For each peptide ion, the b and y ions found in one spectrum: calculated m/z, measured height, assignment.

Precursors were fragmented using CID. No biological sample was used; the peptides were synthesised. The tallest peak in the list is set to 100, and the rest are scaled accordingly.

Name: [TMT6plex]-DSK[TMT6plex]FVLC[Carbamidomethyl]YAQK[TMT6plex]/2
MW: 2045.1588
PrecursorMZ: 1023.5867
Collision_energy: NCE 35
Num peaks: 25
345.20 2 b1
376.28 5 y1
504.33 5 y2
574.86 1 b6^2
575.37 5 y3
654.87 1 b7^2
738.43 6 y4
771.92 3 b9^2
789.49 5 b3
807.98 2 y9^2
835.95 4 b10^2
851.49 100 y10^2
898.47 9 y5
936.56 10 b4
1011.55 6 y6
1035.62 7 b5
1110.62 5 y7
1148.71 8 b6
1257.69 6 y8
1308.74 2 b7
1471.80 5 b8
1542.84 6 b9
1614.94 1 y9
1670.90 6 b10
1701.98 6 y10

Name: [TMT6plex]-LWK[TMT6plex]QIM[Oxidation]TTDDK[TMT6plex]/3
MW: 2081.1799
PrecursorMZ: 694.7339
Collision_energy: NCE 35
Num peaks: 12
376.28 60 y1
491.30 40 y2
507.83 60 b4^2
564.37 100 b5^2
606.33 40 y3
637.89 40 b6^2
707.38 20 y4
796.45 60 b9^2
808.42 40 y5
853.96 80 b10^2
870.47 40 y10^2
955.46 20 y6

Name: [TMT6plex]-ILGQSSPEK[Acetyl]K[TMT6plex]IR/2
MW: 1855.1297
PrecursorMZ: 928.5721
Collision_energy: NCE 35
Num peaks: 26
288.20 2 y2
343.25 49 b1
456.34 39 b2
513.36 20 b3
564.85 2 y7^2
608.37 2 y8^2
641.42 39 b4
645.46 10 y3
672.40 2 y9^2
700.91 14 y10^2
728.45 33 b5
757.45 44 y11^2
784.97 28 b10^2
815.48 100 b6
841.52 36 b11^2
912.54 6 b7
944.61 2 y5
1041.66 95 y6
1128.69 39 y7
1211.68 8 b9
1215.73 51 y8
1343.78 12 y9
1400.81 61 y10
1513.89 60 y11
1568.94 8 b10
1682.03 20 b11

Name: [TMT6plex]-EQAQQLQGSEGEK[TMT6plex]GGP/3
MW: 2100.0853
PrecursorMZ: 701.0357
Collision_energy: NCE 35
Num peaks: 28
230.11 12 y3
358.71 3 y5^2
359.21 4 b1
387.22 8 y6^2
451.74 3 y7^2
487.27 7 b2
495.26 7 y8^2
523.77 17 y9^2
558.31 15 b3
587.37 43 y4
644.34 53 y11^2
686.37 56 b4
708.37 3 y12^2
716.41 8 y5
772.40 8 y13^2
773.44 25 y6
814.43 22 b5
871.95 4 y15^2
902.48 7 y7
927.51 31 b6
936.50 100 b13^2
965.01 56 b14^2
993.52 86 b15^2
1046.53 10 y9
1055.57 18 b7
1112.59 1 b8
1174.59 3 y10
1328.66 3 b10

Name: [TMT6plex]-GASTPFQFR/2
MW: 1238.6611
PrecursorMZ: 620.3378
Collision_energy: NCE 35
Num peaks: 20
175.12 4 y1
287.19 20 b1
299.16 1 y4^2
322.19 11 y2
347.69 1 y5^2
358.23 22 b2
441.73 3 y7^2
445.26 31 b3
450.25 6 y3
477.25 5 y8^2
546.31 100 b4
597.31 12 y4
643.36 3 b5
694.37 60 y5
790.43 48 b6
795.41 16 y6
882.45 33 y7
918.49 69 b7
953.48 15 y8
1065.56 29 b8